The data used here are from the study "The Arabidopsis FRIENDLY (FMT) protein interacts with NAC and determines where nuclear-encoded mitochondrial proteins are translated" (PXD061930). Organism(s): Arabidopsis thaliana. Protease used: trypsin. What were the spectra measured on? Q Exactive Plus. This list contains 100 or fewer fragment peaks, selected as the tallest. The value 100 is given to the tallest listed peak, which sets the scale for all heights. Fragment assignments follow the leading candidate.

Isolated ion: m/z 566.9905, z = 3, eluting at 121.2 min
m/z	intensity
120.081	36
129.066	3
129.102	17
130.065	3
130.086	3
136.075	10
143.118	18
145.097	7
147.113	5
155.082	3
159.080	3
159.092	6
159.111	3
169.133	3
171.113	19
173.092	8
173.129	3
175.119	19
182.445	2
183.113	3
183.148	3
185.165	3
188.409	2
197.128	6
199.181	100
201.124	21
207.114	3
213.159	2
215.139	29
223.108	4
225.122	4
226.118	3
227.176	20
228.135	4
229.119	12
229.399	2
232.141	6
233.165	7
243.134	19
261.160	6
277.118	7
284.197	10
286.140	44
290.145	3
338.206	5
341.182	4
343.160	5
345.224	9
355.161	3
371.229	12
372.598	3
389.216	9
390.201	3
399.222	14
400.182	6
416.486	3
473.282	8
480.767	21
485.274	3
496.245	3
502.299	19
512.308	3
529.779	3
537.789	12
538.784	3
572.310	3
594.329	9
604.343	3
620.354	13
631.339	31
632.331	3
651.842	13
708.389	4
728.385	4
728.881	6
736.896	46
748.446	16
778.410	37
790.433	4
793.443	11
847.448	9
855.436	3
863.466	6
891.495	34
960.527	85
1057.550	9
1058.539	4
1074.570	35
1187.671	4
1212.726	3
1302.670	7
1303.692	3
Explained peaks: 175.119 = y1 +R, 232.141 = y2 +G, 345.224 = y3 +L, 473.282 = y4 +Q, 620.354 = y5 +F, 748.446 = y6 +K, 863.466 = y7 +D, 960.527 = y8 +P, 480.767 = y8 2+, 1074.570 = y9 +N, 537.789 = y9 2+, 594.329 = y10 2+ +I, 1302.670 = y11 +D, 651.842 = y11 2+, 708.389 = y12 2+ +I, 736.896 = y13 2+ +G, 793.443 = y14 2+ +I, 227.176 = b2 +II, 284.197 = b3 +G, 512.308 = b5 +ID, 1057.550 = y9-NH3, 728.385 = y13-NH3 2+, 199.181 = a2, 143.118 = int(IG-CO), 171.113 = int(IG), 201.124 = int(ID-CO), 228.135 = int(IN), 229.119 = int(ID), 286.140 = int(GID), 341.182 = int(PDK), 343.160 = int(DIN), 399.222 = int(IGID), 120.081 = Imm-F, 728.881 = y13-NH3 2+ M+1
Top candidate: IIGIDINPDKFQLGR 99%
Modified residues: none
Chemical formula: C77H127N21O22
Share of listed intensity explained: 62%
Cleavages seen: 14 of 14
Probably mixed in: EILFEIVDR (2+), giving 243.134 = b2, 290.145 = y2, 389.216 = y3, 502.299 = y4, 631.339 = y5, 632.331 = b5, 778.410 = y6, 891.495 = y7